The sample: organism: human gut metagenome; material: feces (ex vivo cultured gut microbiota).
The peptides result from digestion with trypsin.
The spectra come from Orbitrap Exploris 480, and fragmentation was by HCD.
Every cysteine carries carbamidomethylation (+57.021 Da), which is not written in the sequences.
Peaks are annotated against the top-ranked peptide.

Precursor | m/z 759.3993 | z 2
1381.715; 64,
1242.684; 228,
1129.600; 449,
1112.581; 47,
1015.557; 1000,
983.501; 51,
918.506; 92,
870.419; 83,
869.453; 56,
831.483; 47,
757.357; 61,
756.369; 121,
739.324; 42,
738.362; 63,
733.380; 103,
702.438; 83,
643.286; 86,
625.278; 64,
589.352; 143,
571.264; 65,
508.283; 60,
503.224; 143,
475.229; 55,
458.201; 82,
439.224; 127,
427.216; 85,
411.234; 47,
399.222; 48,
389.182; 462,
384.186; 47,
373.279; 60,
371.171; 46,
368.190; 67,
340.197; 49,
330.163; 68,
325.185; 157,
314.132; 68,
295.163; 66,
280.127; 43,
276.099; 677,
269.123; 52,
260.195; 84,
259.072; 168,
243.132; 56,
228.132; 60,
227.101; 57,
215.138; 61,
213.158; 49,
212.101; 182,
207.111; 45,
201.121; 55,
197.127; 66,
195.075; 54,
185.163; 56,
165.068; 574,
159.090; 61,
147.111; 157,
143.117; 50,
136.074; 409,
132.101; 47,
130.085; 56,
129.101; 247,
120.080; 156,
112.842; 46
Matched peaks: none made
Potential peptides: no reliable match
Measured neutral mass: 1516.784 Da